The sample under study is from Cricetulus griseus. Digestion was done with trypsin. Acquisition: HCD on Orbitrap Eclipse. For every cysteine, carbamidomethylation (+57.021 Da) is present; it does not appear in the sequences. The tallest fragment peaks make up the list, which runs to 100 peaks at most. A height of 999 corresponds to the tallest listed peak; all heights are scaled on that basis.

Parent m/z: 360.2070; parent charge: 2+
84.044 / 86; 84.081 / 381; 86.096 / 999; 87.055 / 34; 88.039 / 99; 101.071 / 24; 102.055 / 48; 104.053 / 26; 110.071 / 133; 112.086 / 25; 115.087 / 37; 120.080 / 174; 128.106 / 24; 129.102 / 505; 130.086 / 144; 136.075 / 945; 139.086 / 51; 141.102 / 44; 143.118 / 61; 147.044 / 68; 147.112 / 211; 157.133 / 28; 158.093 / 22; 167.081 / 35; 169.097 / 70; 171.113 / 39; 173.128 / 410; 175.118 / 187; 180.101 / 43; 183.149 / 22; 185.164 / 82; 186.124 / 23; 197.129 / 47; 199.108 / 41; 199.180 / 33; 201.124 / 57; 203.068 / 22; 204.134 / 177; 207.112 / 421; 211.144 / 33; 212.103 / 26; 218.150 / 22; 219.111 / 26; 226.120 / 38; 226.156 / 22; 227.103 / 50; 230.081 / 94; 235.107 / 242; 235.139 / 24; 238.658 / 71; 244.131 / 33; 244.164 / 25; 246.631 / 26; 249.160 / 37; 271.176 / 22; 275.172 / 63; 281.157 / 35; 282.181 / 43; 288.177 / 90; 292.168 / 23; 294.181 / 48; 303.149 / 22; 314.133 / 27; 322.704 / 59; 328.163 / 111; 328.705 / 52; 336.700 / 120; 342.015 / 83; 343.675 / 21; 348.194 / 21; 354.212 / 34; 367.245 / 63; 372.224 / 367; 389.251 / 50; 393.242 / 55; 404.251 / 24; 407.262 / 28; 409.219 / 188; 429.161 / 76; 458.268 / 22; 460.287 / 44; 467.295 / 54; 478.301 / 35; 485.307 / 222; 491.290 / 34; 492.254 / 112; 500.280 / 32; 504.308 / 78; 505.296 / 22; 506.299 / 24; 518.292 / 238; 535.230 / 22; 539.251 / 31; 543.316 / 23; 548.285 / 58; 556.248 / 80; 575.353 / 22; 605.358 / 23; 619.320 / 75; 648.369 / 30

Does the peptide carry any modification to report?
No modifications to list.

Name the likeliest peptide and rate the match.
AYLPAGK
Match probability: 99%

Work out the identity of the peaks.
147.112 -> y1; 204.134 -> y2; 275.172 -> y3; 372.224 -> y4; 485.307 -> y5; 648.369 -> y6; 235.107 -> b2; 348.194 -> b3; 129.102 -> y1-H2O; 130.086 -> y1-NH3; 186.124 -> y2-H2O; 354.212 -> y4-H2O; 207.112 -> a2; 226.120 -> int PAG; 282.181 -> int LPA; 84.081 -> imm(K-NH3); 86.096 -> imm(L/I); 136.075 -> imm(Y)

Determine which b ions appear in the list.
b2 and b3.

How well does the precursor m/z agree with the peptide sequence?
Error in ppm: -2.7 (calculated m/z 360.2080).